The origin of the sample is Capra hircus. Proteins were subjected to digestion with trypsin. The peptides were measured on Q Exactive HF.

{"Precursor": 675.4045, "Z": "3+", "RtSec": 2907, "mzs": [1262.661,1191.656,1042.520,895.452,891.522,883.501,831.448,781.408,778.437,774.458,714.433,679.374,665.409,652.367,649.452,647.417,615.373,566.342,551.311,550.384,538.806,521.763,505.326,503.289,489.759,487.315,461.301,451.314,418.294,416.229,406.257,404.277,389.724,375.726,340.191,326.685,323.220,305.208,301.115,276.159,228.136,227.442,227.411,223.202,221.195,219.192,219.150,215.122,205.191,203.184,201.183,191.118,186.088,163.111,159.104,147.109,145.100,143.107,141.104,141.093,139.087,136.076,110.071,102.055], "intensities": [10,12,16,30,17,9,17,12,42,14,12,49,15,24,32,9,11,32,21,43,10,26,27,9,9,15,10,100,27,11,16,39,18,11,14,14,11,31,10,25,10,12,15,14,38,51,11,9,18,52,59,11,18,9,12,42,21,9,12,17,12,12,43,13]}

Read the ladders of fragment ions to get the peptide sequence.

Precursor record: m/z 675.4045 | charge 3+ | neutral mass 2023.192 Da.

Starting from water plus a proton (19.018), the y series reads from the C-terminus:
y1 451.314: +432.296 = K(+304.21)
y2 550.384: +99.070 = V
y3 649.452: +99.068 = V
Remaining mass between the last y ion and MH+: 1374.75 = a gap, not read here

From a start of one proton (1.007), the b ions read from the N-terminal end:
b1 404.277: +403.270 = V with the terminal +304.21
b2 551.311: +147.034 = M(+15.99)
b3 679.374: +128.063 = Q
b4 778.437: +99.063 = V
b5 891.522: +113.085 = L/I
b 1262.661: +371.139 = a gap, not read here

The complement of y 649.452 lies 113.09 from b 1262.661: L/I

Putting the steps together: (+304.21)-VM(+15.99)QVL<gap 371.139>LVVK(+304.21). This is not a full sequence. I and L are not distinguished.

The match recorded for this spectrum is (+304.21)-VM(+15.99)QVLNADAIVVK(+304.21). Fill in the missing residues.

NADA accounts for the 371.139 gap (calc. 371.144).
Peptide mass: 2023.196 Da (calculated).

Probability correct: 99%
Labelled peaks: 305.208 (tag ion) | 404.277 (b1+) | 451.314 (y1+) | 487.315 (b2-CH4SO+) | 550.384 (y2+) | 551.311 (b2+) | 615.373 (y9-NH3++) | 649.452 (y3+) | 679.374 (b3+) | 778.437 (b4+) | 891.522 (b5+) | 1262.661 (b9+)